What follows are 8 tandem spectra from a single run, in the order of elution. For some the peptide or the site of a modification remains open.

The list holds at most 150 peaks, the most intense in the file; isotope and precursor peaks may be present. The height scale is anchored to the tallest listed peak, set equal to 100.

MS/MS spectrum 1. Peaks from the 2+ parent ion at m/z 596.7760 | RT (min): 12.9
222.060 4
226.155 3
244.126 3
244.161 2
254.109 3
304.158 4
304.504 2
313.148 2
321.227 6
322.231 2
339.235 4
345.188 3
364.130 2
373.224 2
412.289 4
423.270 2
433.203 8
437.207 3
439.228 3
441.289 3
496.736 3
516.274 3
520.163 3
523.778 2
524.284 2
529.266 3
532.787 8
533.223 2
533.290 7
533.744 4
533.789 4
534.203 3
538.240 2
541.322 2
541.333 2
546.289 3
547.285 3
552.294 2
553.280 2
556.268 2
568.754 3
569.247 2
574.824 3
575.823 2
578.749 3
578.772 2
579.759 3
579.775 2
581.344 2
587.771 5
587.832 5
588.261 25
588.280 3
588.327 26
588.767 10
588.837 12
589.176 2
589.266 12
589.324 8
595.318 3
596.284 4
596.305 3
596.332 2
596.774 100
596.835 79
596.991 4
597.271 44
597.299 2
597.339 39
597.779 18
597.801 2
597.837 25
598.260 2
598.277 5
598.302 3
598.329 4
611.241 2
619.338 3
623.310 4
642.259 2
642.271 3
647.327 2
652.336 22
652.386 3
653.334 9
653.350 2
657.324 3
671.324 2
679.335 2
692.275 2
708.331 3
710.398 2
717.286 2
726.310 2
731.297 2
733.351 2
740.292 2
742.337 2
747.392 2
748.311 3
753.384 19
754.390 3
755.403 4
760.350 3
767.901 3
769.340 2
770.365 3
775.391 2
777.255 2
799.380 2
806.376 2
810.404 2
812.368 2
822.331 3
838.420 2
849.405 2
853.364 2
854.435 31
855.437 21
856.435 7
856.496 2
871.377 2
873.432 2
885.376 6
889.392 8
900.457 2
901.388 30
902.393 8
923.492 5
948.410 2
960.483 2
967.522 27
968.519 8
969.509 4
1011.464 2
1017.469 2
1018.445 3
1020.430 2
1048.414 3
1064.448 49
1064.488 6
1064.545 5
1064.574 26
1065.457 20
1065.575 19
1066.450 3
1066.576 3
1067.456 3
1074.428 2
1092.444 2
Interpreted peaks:
y2	304.158
y3	433.203
y4-NH3	529.266
y4	546.289
precursor-H2O(2+)	587.771
precursor-NH3(2+)	588.261
precursor-NH3(2+) iso1	588.767
precursor-NH3(2+) iso2	589.266
precursor(2+)	596.774
precursor(2+) iso1	597.271
y5	657.324
b6-H2O	742.337
b6	760.350
y6-NH3	769.340
b7-H2O	871.377
b7	889.392
y7	901.388
y7 iso1	902.393
b8	1018.445
y8	1064.448
Putative peptide: KYDEE[-18.0106]LEER
Certainty: tentative
Alternative assignments: KYD[-18.0106]EELEER (speculative); KYDE[-18.0106]ELEER (speculative)
Same sequence; the site is what is uncertain.
Species: Homo sapiens
Precursor neutral mass: 1191.537 Da

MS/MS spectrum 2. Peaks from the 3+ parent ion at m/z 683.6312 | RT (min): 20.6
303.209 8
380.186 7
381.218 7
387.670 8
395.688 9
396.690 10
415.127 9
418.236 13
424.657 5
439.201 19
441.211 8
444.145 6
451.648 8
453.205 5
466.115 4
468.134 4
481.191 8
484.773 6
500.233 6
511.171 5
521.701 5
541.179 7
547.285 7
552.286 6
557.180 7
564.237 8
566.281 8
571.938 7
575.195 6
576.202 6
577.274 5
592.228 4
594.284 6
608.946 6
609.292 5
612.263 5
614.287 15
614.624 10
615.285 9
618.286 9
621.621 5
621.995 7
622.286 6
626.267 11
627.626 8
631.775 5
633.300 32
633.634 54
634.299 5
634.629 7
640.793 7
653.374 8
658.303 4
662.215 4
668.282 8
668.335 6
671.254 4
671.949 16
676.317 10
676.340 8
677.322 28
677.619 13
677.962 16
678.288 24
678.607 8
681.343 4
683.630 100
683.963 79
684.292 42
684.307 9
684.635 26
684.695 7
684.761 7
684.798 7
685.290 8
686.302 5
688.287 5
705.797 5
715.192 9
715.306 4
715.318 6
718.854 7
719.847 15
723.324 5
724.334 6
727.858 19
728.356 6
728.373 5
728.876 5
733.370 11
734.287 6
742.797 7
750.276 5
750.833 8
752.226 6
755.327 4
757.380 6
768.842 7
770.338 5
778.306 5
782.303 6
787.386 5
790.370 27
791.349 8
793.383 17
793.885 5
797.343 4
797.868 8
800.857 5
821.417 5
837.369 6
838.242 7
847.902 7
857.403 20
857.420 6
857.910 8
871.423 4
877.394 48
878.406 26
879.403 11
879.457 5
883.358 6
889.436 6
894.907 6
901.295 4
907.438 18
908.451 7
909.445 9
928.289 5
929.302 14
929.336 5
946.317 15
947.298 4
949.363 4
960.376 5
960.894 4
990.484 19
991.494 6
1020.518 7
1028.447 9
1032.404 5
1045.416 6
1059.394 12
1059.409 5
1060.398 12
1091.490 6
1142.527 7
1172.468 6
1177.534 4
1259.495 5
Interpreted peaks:
y2	303.209
y6(2+)	395.688
b7-H2O(2+)	415.127
y3	418.236
y7(2+)	439.201
b4	466.115
y4	547.285
y9(2+)	552.286
y15(3+)	614.287
y15(3+) iso1	614.624
y16(3+)	633.300
y16(3+) iso1	633.634
y5-H2O	658.303
y5	676.317
precursor-H2O(3+)	677.619
precursor-NH3(3+)	677.962
b12-H2O(2+)	678.288
precursor(3+)	683.630
precursor(3+) iso1	683.963
precursor(3+) iso2	684.292
b6-NH3	715.192
y12-H2O(2+)	718.854
y12(2+)	727.858
y12(2+) iso1	728.356
b13-H2O(2+)	742.797
y6	790.370
y14-H2O(2+)	847.902
y7	877.394
b8-H2O	928.289
b8-NH3	929.302
b8	946.317
y8	990.484
y8 iso1	991.494
b9	1059.409
b10	1172.468
b11	1259.495
Putative peptide: C[+47.9847]GQEEHDVLLSNEEDRK
Certainty: fair
Precursor neutral mass: 2047.872 Da

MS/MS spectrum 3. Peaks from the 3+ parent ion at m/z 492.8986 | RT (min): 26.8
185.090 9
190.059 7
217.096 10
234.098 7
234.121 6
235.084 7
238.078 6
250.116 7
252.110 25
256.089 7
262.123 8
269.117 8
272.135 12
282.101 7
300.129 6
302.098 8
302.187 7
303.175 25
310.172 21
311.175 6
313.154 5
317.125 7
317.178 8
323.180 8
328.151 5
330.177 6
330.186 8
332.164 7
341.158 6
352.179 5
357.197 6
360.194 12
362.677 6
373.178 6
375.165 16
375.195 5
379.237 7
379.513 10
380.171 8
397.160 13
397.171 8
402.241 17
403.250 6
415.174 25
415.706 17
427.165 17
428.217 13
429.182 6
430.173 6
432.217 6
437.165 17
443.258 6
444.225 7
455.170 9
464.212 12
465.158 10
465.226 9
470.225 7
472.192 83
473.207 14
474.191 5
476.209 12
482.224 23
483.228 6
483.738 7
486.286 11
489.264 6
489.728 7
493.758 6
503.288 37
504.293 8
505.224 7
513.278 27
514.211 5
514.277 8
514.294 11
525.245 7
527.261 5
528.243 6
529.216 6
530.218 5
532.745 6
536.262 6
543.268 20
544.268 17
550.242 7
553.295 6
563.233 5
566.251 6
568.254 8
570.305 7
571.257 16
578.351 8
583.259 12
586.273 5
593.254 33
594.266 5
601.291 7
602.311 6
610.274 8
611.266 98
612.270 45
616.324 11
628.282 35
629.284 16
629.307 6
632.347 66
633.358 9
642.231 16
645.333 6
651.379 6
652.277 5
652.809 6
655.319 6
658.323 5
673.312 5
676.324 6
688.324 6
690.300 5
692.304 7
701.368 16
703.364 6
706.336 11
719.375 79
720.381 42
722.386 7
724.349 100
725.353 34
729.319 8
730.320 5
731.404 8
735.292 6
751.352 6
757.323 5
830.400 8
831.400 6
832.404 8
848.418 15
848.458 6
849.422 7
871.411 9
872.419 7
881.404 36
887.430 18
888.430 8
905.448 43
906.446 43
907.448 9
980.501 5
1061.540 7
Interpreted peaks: no assignments
Putative peptide: unidentified
Precursor neutral mass: 1475.674 Da

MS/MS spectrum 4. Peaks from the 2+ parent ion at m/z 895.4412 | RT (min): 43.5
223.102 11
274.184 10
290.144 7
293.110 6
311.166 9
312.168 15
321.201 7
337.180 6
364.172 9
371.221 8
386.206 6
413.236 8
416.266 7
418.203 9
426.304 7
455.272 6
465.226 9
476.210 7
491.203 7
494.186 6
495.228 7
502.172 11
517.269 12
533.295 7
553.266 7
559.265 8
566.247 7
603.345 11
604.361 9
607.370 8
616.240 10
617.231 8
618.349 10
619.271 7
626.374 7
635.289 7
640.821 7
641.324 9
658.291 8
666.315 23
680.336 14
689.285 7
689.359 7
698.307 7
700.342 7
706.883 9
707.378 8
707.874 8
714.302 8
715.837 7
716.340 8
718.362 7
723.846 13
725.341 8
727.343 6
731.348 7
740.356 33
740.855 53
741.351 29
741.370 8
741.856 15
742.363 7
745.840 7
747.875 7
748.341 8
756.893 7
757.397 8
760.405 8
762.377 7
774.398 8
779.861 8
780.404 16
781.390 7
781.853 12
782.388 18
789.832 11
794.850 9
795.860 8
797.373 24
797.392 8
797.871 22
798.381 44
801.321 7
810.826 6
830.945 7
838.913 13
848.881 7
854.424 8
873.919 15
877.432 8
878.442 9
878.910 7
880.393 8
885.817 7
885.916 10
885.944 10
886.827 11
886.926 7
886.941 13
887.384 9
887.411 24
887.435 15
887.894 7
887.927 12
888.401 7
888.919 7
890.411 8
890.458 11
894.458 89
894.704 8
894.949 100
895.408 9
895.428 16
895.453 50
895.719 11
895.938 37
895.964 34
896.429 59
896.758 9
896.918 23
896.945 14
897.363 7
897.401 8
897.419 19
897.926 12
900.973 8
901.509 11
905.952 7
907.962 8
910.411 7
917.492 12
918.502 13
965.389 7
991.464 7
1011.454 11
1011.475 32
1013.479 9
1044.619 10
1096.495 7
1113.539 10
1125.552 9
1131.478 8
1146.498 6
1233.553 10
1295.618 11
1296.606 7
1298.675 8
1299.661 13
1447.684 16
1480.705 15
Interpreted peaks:
y2	290.144
b3	311.166
y3	418.203
y4	517.269
b7	666.315
y5	680.336
y13-H2O(2+)	731.348
y13(2+)	740.356
y13(2+) iso1	740.855
y13(2+) iso2	741.351
y13(2+) iso3	741.856
b8-NH3	762.377
y6	781.390
y14(2+)	797.373
y14(2+) iso1	797.871
y7	910.411
b10-H2O	991.464
y8	1011.475
y11	1295.618
Putative peptide: [+26.0157]-VANPSGNLTETYVQDR
Certainty: good
Species: Homo sapiens
Precursor neutral mass: 1788.868 Da

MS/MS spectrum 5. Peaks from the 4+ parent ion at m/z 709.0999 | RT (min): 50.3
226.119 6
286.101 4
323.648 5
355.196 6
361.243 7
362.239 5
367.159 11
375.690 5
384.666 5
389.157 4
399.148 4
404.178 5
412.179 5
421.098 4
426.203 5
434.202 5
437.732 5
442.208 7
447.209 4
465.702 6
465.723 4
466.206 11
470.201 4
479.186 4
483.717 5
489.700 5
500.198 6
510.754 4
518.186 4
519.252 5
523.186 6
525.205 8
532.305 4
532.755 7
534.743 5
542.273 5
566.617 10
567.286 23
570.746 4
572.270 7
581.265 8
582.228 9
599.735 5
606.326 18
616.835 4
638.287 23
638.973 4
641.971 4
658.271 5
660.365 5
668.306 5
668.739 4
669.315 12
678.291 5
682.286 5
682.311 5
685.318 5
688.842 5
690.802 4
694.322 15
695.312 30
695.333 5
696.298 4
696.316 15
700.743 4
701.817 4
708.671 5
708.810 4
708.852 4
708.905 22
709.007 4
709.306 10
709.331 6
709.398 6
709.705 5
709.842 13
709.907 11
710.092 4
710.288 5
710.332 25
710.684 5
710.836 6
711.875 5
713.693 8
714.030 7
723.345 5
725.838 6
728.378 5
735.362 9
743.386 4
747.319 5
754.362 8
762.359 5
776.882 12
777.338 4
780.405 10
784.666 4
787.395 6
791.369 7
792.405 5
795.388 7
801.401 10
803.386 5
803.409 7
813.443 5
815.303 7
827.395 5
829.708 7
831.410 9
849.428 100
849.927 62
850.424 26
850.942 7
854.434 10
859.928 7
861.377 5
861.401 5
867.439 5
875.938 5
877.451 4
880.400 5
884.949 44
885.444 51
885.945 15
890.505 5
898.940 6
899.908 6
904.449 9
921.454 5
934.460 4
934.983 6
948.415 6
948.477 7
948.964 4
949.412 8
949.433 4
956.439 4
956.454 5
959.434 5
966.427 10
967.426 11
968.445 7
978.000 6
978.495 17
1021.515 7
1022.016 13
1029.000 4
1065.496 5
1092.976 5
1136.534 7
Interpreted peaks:
internal LGPS	355.196
y3	361.243
b11(2+)	483.717
b6	525.205
y14(3+)	566.617
b7	638.287
b8-NH3	678.291
b8	695.312
b8 iso1	696.316
y19(3+)	713.693
y19(3+) iso1	714.030
b16-NH3(2+)	725.838
b17-H2O(2+)	803.386
y14(2+)	849.428
y14(2+) iso1	849.927
y14(2+) iso2	850.424
b10-H2O	861.377
y15-H2O(2+)	875.938
y15(2+)	884.949
y15(2+) iso1	885.444
y15(2+) iso2	885.945
b11-H2O	948.415
b11-NH3	949.412
b11	966.427
b11 iso1	967.426
y17(2+)	978.000
y18(2+)	1021.515
y18(2+) iso1	1022.016
b12	1065.496
b13	1136.534
Putative peptide: GGHSGQ[+0.9840]LGPSSVAPSFRPEDELEHLTK
Certainty: fair
Precursor neutral mass: 2832.370 Da

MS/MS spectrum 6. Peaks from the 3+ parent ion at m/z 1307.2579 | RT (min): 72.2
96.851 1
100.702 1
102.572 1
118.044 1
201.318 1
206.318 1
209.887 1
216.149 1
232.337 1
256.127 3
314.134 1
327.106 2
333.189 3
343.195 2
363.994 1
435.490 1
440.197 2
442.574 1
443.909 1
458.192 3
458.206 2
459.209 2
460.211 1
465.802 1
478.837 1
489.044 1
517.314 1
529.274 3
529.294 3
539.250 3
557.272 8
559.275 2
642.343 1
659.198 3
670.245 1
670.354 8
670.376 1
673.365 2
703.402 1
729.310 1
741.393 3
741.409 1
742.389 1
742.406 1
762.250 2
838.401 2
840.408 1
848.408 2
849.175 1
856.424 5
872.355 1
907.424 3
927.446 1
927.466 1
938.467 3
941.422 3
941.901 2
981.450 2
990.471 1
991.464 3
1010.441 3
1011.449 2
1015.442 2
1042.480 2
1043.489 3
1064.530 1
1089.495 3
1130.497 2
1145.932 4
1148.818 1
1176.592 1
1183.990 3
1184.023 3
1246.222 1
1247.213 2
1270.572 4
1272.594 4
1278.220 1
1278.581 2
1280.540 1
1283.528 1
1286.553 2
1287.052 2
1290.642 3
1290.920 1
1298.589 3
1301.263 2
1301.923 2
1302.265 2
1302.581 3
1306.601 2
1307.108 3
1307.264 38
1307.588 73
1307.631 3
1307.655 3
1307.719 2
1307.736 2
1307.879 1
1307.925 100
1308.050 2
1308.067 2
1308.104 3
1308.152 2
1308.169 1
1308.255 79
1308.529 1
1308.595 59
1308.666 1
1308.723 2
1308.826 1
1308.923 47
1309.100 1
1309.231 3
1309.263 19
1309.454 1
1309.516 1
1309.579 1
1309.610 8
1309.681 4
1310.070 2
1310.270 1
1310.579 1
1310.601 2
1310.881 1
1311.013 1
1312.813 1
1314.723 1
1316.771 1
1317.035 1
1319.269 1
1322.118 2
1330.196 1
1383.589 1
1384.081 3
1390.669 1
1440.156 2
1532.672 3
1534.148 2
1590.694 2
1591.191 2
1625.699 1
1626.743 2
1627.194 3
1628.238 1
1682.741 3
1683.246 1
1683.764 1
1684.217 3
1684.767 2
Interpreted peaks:
b3-H2O	327.106
y3	333.189
internal IAAS	343.195
b4-H2O	440.197
b4	458.206
y5	517.314
b5	557.272
b6	670.354
b7	741.393
b8-H2O	838.401
b8	856.424
b9	927.466
y16(2+)	941.422
b10	1042.480
b12	1270.572
precursor-H2O(3+)	1301.263
y27(2+)	1532.672
y29(2+)	1625.699
b29(2+)	1626.743
Putative peptide: SPC[+57.0215]IVLADADLDNAVEFAHHGVFYHQGQC[+57.0215]C[+47.9847]IAASR
Certainty: speculative
Precursor neutral mass: 3918.752 Da

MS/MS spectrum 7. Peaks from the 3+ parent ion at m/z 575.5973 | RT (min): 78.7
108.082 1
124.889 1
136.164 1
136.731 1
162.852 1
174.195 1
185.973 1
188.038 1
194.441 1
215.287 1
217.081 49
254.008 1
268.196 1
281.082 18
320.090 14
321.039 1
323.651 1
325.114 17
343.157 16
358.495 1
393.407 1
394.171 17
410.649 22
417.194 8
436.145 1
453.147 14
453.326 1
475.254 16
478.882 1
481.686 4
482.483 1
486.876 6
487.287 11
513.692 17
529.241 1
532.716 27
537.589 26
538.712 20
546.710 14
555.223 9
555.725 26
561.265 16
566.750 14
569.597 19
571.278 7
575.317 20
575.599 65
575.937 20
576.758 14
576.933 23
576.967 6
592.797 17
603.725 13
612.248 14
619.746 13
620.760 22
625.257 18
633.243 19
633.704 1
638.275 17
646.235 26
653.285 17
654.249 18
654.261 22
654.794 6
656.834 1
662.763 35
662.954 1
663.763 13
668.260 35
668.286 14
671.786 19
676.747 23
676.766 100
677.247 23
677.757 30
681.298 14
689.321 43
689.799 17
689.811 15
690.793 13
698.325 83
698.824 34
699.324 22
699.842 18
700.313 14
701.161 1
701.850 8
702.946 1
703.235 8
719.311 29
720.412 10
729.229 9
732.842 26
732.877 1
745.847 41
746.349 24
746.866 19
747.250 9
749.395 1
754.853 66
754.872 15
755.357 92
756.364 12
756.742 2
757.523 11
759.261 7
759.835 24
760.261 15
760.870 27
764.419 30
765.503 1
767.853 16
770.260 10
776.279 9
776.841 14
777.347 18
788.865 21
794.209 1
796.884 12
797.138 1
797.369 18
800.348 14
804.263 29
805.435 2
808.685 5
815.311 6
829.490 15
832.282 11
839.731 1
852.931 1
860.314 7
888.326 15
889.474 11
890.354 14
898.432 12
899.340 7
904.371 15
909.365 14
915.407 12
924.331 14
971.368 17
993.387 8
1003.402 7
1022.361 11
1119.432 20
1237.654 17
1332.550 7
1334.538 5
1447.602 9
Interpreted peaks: no assignments
Putative peptide: not identified
Precursor neutral mass: 1723.770 Da

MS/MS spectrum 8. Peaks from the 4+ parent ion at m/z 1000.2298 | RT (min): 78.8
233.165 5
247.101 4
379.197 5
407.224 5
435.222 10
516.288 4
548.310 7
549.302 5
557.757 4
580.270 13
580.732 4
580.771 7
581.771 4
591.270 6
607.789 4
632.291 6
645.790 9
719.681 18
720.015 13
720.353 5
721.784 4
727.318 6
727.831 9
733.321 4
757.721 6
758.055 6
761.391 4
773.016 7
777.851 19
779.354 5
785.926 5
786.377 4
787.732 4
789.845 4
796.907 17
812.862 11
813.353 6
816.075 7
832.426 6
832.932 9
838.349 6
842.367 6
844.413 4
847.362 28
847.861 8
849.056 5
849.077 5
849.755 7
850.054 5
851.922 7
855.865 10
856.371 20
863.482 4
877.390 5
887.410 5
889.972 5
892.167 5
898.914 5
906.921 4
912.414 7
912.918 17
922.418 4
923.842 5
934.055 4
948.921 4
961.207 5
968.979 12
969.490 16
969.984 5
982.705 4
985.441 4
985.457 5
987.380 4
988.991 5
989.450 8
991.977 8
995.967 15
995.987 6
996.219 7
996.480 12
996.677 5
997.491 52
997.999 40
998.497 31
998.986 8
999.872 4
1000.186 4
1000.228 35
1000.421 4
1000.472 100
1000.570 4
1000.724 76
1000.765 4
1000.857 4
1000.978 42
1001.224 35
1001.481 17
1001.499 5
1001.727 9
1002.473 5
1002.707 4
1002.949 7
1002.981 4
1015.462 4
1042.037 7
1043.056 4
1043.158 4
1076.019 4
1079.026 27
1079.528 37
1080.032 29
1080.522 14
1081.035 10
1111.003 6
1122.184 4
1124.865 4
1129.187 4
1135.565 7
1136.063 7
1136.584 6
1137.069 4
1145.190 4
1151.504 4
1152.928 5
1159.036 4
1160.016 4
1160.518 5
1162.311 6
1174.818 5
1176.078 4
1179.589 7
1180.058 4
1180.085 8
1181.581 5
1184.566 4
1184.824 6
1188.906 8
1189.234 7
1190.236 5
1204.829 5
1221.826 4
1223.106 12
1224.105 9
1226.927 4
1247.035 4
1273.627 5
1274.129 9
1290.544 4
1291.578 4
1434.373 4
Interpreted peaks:
a4	407.224
b4	435.222
b5	548.310
b11(2+)	580.270
b11(2+) iso1	580.771
b12(2+)	645.790
y20(3+)	719.681
y20(3+) iso1	720.015
y20(3+) iso2	720.353
b13(2+)	727.318
b14(2+)	777.851
y15(2+)	796.907
y16(2+)	832.426
y16(2+) iso1	832.932
y24(3+)	849.077
b16-H2O(2+)	855.865
b16-NH3(2+)	856.371
b17-H2O(2+)	912.414
y18(2+)	968.979
precursor-NH3(4+)	995.967
precursor-NH3(4+) iso1	996.219
y19(2+)	997.491
y19(2+) iso1	997.999
y19(2+) iso2	998.497
b18(2+)	1002.949
y20(2+)	1079.026
y20(2+) iso1	1079.528
y20(2+) iso2	1080.032
y21(2+)	1135.565
y21(2+) iso1	1136.063
Putative peptide: ASLYLSTHN[+0.9840]GNMYTSSLYGC[+57.0215]LASLLSHHSAQELAGSR
Certainty: fair
Alternative assignments: ASLYLSTHNGN[+0.9840]MYTSSLYGC[+57.0215]LASLLSHHSAQELAGSR (speculative)
Same sequence; the site is what is uncertain.
Species: Homo sapiens
Precursor neutral mass: 3996.890 Da

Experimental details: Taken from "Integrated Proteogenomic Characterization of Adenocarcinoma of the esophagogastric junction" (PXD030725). This one is from Homo sapiens. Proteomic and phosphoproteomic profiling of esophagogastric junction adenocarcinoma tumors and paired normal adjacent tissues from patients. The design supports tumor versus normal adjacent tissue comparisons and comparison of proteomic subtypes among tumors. The digesting enzyme was trypsin. Instrument for these spectra: autoflex.